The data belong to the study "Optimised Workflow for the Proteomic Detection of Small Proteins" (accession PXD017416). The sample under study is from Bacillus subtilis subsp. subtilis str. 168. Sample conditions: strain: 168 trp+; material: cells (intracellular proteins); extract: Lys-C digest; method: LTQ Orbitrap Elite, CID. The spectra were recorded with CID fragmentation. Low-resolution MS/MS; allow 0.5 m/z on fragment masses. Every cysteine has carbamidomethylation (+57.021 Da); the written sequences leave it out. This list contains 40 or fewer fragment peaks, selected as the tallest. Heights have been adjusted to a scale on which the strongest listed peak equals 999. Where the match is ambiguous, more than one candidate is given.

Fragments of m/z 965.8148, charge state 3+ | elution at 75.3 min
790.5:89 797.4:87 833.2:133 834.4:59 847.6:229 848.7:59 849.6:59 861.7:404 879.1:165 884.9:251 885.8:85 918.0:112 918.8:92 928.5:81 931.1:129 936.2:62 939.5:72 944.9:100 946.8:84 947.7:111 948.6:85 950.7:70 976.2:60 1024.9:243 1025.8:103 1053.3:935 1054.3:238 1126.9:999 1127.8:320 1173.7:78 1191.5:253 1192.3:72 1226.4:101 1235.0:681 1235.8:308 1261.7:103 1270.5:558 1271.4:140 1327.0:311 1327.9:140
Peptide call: LEIASEFGVN[Deamidated]LGADTTSRAN[Deamidated]GSVGGEITK, moderate
Peaks accounted for:
- y8 or b7, 790.5
- y16++, 797.4
- y17++, 833.2
- y9 or b8, 847.6
- y18++, 861.7
- y19++, 918.0
- b9-H2O or y28+++, 928.5
- b20++ or y21++, 1024.9
- b21++ or y22++, 1053.3
- y23++, 1126.9
- y24++, 1191.5
- y25++, 1235.0
- y26++, 1270.5
- y27++, 1327.0